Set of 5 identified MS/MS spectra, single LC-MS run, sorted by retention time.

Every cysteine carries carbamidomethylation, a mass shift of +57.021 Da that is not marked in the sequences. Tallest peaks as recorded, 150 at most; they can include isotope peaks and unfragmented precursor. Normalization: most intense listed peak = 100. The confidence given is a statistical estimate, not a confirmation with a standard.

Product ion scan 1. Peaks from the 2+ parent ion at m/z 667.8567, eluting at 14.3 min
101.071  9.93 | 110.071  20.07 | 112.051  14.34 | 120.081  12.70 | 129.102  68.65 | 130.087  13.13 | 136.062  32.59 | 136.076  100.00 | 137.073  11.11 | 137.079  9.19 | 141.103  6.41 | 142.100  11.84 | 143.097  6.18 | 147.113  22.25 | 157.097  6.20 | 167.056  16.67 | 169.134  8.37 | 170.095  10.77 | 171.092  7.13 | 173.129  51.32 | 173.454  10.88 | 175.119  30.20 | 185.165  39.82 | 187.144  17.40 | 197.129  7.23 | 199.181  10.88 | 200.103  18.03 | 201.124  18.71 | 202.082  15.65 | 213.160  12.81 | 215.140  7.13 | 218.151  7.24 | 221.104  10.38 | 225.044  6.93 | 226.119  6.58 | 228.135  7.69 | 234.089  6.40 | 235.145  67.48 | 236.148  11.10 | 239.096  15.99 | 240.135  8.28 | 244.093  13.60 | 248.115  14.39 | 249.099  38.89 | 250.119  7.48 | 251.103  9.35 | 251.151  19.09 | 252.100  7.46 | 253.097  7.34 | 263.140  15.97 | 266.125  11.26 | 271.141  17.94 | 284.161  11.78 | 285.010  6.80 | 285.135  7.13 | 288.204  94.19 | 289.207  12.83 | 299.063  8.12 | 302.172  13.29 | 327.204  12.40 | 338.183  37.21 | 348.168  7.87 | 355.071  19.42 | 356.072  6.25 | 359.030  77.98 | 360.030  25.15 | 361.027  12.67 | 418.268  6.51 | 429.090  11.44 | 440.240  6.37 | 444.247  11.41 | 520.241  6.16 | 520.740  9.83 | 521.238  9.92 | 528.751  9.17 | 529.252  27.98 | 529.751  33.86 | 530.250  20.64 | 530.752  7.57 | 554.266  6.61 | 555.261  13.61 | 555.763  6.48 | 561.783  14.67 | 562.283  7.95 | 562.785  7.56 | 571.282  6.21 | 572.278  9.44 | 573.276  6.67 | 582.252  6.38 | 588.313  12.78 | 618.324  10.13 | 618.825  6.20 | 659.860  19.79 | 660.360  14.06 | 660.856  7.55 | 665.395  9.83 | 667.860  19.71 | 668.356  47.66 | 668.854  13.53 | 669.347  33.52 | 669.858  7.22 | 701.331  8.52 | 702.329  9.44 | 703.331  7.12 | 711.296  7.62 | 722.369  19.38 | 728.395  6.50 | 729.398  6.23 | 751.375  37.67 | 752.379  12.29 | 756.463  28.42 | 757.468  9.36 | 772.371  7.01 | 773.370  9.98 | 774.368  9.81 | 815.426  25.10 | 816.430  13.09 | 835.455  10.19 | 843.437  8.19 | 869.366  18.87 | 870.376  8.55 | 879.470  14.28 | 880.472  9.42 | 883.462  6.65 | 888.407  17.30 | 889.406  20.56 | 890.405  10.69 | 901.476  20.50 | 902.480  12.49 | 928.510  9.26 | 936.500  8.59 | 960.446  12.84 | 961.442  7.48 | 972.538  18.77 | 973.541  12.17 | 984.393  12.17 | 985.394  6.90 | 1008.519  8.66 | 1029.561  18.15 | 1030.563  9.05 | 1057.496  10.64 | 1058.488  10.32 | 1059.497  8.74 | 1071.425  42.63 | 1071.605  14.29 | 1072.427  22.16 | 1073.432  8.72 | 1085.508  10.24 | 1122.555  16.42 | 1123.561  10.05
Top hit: VINEKYNADIR
Probability correct: 99%
Modifications: none
Precursor error: -0.1 ppm
Order not fixed by the main ion series: N7-D9
Explained peaks: imm. Y 136.076, y2 288.204, a2 185.165, y6 751.375, y1 175.119, p^2 667.860, y9 1122.555, y9^2 561.783, y7 879.470, y2+i 289.207, b2 213.160, y5 588.313, b3 327.204, y6+i 752.379, b5-NH3^2 284.161, y10^2 618.324, y9+i 1123.561, y7+i 880.472, imm. Y+i 137.079, y8 1008.519, b7-H2O 843.437, y9^2+i 562.283, y9^2+2i 562.785, y7^2 440.240, y5-NH3 571.282, y10^2+i 618.825

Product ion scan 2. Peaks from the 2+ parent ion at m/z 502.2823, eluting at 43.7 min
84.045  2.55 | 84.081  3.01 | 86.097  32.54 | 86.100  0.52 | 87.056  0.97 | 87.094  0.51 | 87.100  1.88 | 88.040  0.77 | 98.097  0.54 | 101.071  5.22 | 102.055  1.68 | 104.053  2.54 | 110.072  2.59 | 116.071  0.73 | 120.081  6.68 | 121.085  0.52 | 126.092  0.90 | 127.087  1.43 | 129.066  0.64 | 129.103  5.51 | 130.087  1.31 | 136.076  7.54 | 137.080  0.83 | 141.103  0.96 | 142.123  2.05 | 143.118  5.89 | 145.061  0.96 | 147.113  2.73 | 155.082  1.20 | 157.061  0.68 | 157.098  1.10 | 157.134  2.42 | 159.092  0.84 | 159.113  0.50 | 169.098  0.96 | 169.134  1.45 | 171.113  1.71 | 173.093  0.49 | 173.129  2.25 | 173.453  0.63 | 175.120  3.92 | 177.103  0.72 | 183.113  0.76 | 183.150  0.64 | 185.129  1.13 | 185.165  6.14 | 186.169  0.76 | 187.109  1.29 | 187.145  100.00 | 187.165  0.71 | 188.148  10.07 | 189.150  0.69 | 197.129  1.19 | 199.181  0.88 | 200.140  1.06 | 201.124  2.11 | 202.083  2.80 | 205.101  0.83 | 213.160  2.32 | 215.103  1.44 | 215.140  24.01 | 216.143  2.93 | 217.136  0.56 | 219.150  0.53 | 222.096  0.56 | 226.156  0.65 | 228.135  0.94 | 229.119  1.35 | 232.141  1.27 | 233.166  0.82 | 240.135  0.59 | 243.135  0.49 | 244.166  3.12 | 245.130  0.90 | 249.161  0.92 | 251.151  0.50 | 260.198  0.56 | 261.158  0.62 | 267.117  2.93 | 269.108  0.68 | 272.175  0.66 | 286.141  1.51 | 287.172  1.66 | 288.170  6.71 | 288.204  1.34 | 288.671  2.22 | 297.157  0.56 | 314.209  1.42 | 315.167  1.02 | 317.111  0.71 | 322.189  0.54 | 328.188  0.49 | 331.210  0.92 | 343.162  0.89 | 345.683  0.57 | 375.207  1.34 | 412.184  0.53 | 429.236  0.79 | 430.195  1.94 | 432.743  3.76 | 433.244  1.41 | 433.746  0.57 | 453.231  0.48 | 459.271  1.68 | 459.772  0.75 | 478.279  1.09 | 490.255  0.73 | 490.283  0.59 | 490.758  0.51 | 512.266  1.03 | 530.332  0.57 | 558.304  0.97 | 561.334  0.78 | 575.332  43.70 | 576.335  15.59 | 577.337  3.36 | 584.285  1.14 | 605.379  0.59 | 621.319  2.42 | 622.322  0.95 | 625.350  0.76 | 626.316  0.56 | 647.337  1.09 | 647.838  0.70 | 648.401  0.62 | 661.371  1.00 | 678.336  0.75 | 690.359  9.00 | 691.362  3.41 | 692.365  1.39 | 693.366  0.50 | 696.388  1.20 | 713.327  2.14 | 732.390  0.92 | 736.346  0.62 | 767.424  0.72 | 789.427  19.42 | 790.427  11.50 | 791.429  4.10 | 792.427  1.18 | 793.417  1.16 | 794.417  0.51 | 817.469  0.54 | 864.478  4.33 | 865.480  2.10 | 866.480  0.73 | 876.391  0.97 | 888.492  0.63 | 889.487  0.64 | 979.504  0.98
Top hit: TIVDPFVGR
Probability correct: 99%
Modifications: none
Precursor error: +0.2 ppm
Order not fixed by the main ion series: T1-I2
Explained peaks: a2 187.145, y5 575.332, imm. L/I 86.097, b2 215.140, y7 789.427, y5+i 576.335, y7+i 790.427, a2+i 188.148, y6 690.359, y5^2 288.170, imm. F 120.081, int. IV-CO 185.165, int. VG-CO 129.103, y7+2i 791.429, y1 175.120, y6+i 691.362, y5+2i 577.337, b2+i 216.143, int. IV 213.160, y5^2+i 288.671, int. VD 215.103, b3 314.209, y6+2i 692.365, int. VD-CO 187.109, y2 232.141, b2-H2O 197.129, y7+3i 792.427, int. VG 157.098, y4 478.279, y5-NH3 558.304, y3 331.210, int. PF 245.130, b4 429.236, imm. D 88.040, int. IV-CO+i 186.169, a2+2i 189.150, y6^2 345.683, int. PF-CO 217.136, imm. F+i 121.085, y6+3i 693.366, int. IVD 328.188
Likely co-fragmented peptide: TLSGGLDPAALHMPK [z=3] - y1 147.113, y2 244.166, y3 375.207, y4 512.266, y5 625.350, y6 696.388, y7 767.424, y8 864.478, y9 979.504

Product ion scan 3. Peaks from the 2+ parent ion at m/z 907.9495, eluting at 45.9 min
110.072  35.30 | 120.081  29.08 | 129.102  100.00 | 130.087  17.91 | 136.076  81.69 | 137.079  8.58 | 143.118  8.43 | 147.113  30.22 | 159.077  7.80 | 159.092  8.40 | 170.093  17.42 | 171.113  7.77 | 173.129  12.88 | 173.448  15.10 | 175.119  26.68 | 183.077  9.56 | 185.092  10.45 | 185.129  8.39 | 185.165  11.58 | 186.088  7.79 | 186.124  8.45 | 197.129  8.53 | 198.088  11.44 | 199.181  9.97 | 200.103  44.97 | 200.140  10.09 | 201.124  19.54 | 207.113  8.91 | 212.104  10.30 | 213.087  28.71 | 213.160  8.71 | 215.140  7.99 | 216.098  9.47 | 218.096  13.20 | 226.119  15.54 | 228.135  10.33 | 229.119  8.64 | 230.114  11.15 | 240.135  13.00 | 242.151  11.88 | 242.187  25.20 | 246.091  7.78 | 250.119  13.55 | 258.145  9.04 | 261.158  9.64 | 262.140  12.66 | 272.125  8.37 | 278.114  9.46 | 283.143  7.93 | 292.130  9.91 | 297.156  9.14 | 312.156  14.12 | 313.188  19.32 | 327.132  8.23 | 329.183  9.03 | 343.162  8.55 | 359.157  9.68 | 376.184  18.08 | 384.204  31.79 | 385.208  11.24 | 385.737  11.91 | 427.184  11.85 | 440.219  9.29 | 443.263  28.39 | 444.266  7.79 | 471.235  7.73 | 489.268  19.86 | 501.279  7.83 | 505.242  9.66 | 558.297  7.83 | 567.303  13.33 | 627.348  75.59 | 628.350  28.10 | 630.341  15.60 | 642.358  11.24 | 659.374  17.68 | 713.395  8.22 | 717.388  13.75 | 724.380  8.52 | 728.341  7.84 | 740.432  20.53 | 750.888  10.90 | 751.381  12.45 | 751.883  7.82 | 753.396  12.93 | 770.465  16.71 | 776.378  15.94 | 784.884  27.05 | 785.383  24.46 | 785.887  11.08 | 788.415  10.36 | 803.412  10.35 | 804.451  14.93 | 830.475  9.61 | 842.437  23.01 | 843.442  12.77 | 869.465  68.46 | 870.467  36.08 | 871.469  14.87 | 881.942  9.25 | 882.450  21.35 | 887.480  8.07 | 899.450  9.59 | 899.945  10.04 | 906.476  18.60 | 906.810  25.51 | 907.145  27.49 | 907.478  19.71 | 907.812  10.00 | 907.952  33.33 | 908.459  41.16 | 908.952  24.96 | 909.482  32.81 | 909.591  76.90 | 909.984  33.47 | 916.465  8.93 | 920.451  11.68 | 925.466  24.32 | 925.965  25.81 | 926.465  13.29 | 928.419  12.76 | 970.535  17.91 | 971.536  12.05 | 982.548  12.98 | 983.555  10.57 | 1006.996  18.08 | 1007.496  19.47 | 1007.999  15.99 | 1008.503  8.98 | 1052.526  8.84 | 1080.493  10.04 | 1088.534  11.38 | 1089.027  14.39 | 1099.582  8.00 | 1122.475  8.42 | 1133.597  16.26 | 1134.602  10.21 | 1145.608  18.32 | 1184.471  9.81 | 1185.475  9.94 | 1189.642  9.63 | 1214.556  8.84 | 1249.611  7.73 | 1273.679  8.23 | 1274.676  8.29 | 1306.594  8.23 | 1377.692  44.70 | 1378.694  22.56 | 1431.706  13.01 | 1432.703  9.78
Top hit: VFHSQEEAVEGILNDK
Probability correct: 99%
Modifications: none
Precursor error: -0.1 ppm
Order not fixed by the main ion series: V1-F2, Q5-E6, E7-A8, G11-I12
Explained peaks: y1-H2O 129.102, p^2+i 908.459, imm. H 110.072, p^2 907.952, b3 384.204, y1 147.113, imm. F 120.081, y14^2 784.884, y14^2+i 785.383, y4 489.268, y3 376.184, y1-NH3 130.087, y6 659.374, y14-NH3^2 776.378, y13 1431.706, b8 928.419, y2 262.140, b3+i 385.208, y14^2+2i 785.887, y7 788.415, y13+i 1432.703, y3-NH3 359.157, b9-H2O^2 505.242, int. LND 343.162, y8 887.480, b6 728.341, b4 471.235

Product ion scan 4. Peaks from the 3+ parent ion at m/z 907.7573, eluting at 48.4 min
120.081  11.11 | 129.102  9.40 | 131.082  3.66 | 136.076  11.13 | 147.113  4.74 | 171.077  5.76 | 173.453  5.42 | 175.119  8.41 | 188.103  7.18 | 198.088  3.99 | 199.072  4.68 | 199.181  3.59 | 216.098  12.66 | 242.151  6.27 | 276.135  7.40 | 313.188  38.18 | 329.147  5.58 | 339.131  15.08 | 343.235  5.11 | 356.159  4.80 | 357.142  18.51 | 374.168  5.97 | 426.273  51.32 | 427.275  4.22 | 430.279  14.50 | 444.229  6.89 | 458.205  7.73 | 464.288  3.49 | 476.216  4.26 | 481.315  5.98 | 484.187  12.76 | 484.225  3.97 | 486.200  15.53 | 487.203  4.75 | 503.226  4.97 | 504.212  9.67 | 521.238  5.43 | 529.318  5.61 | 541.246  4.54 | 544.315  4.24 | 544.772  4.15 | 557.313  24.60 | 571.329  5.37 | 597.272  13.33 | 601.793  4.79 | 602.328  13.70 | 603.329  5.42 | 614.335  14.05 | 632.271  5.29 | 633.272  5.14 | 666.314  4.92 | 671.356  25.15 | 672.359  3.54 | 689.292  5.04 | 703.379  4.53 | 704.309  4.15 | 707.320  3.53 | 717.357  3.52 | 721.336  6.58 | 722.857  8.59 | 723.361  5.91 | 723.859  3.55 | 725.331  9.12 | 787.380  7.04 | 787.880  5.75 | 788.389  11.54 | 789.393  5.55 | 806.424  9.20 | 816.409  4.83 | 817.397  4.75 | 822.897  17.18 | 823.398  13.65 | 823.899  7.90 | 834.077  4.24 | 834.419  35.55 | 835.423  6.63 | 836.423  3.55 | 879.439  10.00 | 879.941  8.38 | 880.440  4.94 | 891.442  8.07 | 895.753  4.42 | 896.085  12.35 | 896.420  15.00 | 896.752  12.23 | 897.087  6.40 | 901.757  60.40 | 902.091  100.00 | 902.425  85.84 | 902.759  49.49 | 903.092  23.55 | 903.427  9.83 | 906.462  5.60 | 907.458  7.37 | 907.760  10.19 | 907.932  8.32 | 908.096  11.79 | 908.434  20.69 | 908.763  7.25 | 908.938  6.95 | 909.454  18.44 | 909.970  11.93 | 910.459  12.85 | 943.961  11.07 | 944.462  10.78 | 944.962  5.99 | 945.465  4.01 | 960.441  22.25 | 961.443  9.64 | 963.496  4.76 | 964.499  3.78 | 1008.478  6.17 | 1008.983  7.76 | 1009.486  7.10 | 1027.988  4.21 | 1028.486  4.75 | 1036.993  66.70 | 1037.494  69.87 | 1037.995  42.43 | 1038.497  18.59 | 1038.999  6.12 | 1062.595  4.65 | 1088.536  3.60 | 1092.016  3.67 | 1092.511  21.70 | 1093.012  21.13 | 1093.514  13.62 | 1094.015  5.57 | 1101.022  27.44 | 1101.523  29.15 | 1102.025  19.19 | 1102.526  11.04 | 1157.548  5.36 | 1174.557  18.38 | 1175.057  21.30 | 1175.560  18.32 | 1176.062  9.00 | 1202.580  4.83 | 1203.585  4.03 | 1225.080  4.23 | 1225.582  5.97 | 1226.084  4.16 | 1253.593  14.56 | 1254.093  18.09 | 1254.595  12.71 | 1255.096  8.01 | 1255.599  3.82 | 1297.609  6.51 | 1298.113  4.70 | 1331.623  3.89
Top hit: QSGTFQGEEIAELENKGDADGDGVVR
Probability correct: 99%
Modifications: none
Precursor error: -0.9 ppm
Order not fixed by the main ion series: Q1-S2, G17-D18, G21-D22, G23-V25
Explained peaks: p-H2O^3+i 902.091, p-H2O^3+2i 902.425, y20^2+i 1037.494, y20^2 1036.993, p-H2O^3 901.757, p-H2O^3+3i 902.759, y20^2+2i 1037.995, y21^2+i 1101.523, y21^2 1101.022, y10 960.441, y21-NH3^2 1092.511, y22^2+i 1175.057, y21-NH3^2+i 1093.012, p^3+2i 908.434, y21^2+2i 1102.025, y20^2+3i 1038.497, b4-NH3 357.142, y22^2 1174.557, y22^2+2i 1175.560, y24^2+i 1254.093, y16^2 822.897, y24^2 1253.593, y4 430.279, y6 602.328, y16^2+i 823.398, y21-NH3^2+2i 1093.514, y24^2+2i 1254.595, b2 216.098, p^3+i 908.096, y8 788.389, imm. F 120.081, y18^2 943.961, y21^2+3i 1102.526, y18^2+i 944.462, p^3 907.760, y17^2 879.439, b5-NH3 504.212, y10+i 961.443, y22^2+3i 1176.062, y14^2 722.857, y1 175.119, y17^2+i 879.941, y24^2+3i 1255.096, y16^2+2i 823.899, y19^2+i 1008.983, int. FQ 276.135, p^3+3i 908.763, a2 188.103, y19^2+2i 1009.486, y15^2 787.380, y19^2 1008.478, y18^2+2i 944.962, b4 374.168, y23^2+i 1225.582, y14^2+i 723.361, y15^2+i 787.880, int. GDGV 329.147, y21-NH3^2+3i 1094.015, y8+i 789.393, b5 521.238, y6+i 603.329, b6-NH3 632.271, b7-NH3 689.292, b5-H2O 503.226, y17^2+2i 880.440, y13^2 666.314, y12 1202.580, b4-H2O 356.159, y12^2 601.793, y20-H2O^2+i 1028.486, b2-NH3 199.072, y23^2 1225.080, y20-H2O^2 1027.988, y23^2+2i 1226.084, y11^2 544.772, y12+i 1203.585, y18^2+3i 945.465, b2-H2O 198.088, y13 1331.623, y21-H2O^2 1092.016, y11 1088.536, y14^2+2i 723.859, y7 717.357

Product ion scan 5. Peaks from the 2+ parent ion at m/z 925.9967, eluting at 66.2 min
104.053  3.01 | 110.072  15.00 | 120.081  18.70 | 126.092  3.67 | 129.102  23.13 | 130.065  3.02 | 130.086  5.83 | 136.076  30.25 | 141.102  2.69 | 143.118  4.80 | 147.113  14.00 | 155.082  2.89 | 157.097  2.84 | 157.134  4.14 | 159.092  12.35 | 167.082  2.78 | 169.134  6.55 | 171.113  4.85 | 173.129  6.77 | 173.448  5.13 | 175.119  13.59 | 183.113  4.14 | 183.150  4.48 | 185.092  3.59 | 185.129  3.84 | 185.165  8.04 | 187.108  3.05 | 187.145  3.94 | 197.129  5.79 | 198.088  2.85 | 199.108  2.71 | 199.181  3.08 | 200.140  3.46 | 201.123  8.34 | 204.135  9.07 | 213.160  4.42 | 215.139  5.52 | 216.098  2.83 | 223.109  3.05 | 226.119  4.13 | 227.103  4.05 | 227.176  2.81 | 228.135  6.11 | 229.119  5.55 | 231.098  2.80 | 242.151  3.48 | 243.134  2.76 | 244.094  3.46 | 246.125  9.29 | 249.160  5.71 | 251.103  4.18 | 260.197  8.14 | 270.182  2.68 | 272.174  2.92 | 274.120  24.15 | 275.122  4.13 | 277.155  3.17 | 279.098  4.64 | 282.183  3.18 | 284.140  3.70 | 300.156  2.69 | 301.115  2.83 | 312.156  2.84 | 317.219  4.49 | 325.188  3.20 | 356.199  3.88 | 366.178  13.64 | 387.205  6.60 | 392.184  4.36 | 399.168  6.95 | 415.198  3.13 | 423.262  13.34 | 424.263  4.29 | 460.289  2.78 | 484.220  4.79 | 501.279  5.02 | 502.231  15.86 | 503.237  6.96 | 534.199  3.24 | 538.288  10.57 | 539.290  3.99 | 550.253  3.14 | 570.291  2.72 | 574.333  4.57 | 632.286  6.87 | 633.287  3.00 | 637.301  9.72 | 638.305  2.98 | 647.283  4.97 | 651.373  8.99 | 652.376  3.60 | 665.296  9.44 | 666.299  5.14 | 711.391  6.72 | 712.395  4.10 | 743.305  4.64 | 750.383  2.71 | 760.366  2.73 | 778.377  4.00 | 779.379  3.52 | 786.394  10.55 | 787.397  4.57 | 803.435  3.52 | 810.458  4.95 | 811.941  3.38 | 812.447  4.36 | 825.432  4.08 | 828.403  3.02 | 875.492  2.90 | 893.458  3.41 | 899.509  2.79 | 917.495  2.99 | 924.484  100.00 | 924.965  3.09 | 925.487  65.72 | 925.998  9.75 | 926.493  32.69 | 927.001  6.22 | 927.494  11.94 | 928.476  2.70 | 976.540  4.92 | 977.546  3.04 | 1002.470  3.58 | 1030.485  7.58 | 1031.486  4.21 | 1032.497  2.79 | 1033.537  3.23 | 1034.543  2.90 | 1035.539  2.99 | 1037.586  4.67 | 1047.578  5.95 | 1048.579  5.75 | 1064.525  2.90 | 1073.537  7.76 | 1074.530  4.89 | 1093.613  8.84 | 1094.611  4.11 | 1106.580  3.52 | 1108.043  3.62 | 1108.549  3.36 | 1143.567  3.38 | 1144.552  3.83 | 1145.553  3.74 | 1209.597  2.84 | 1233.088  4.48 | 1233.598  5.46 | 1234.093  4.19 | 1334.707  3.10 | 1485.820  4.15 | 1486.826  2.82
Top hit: LDHPSGTAITLADELIGK
Probability correct: 90%
Modifications: none
Precursor error: +0.2 ppm
Order not fixed by the main ion series: L1-D2, P4-S5, G6-L11, A12-L15
Explained peaks: y1-H2O 129.102, imm. H 110.072, y1 147.113, b3 366.178, p^2 925.998, y2 204.135, y13^2 651.373, a2 201.123, y1-NH3 130.086, b2 229.119, y3 317.219, y16^2+i 812.447, y15 1485.820, y16-NH3^2 803.435, b11 1106.580, y16^2 811.941, y2-NH3 187.108, y15+i 1486.826

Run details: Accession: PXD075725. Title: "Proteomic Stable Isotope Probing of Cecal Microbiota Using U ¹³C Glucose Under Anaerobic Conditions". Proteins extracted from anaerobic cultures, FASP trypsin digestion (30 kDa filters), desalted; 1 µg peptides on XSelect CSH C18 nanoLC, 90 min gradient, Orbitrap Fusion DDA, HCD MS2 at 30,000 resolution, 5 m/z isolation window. Experimental condition: organism: mouse cecal microbiota; treatment: 100% U-13C glucose labelling; medium: deoxygenated M9 medium with 0.3 g/L sodium thioglycolate; setting: anaerobic incubation. Protease for the digest: trypsin. MS2 spectra: HCD, acquired on Orbitrap Fusion Lumos.